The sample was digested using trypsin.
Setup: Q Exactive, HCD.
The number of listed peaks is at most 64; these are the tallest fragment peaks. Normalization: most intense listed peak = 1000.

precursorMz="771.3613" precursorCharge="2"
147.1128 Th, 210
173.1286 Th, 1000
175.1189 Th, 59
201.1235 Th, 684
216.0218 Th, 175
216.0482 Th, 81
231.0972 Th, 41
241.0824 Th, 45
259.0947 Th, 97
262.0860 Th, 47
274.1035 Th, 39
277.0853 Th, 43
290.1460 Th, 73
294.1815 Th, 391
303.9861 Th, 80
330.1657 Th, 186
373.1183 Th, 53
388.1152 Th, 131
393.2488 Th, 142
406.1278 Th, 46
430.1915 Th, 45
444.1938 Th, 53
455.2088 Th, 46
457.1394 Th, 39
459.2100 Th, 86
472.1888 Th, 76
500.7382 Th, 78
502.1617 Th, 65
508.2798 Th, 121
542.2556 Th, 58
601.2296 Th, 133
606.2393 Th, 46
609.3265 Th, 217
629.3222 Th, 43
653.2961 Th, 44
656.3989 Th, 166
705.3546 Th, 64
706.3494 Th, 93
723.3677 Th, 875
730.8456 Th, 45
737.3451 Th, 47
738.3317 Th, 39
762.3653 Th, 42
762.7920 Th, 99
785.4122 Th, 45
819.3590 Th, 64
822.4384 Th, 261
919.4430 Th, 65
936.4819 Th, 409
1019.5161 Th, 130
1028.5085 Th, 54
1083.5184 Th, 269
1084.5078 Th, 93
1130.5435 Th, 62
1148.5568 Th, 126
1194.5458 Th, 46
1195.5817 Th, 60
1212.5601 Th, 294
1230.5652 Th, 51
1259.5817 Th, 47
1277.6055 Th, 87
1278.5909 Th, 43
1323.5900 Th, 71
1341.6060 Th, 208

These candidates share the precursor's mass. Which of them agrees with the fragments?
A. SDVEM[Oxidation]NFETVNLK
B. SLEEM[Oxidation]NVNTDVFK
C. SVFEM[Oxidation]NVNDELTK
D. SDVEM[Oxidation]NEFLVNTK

It is B, SLEEM[Oxidation]NVNTDVFK.

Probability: 99%
Ions assigned: a2 at 173.13, y6 at 723.37, b2 at 201.12, y8 at 936.48, y2 at 294.18, y10 at 1212.56, y9 at 1083.52, y7 at 822.44, y5 at 609.33, y1 at 147.11, y11 at 1341.61, b3 at 330.17, y3 at 393.25, int EEM[Oxidation]-H2O at 388.12, y9-CH4SO at 1019.52, y10-CH4SO at 1148.56, y4 at 508.28, int EE at 259.09, y6-NH3 at 706.35, y11-CH4SO at 1277.61, b4 at 459.21, y11-H2O at 1323.59, y8-NH3 at 919.44, y6-H2O at 705.35, b7 at 819.36, y9(2+) at 542.26, int M[Oxidation]N at 262.09, int EEM[Oxidation] at 406.13, b5 at 606.24, y10-H2O at 1194.55, int VNTD at 430.19, int EE-H2O at 241.08, int EM[Oxidation] at 277.09, p-H2O(2+) at 762.37, int EE-CO at 231.10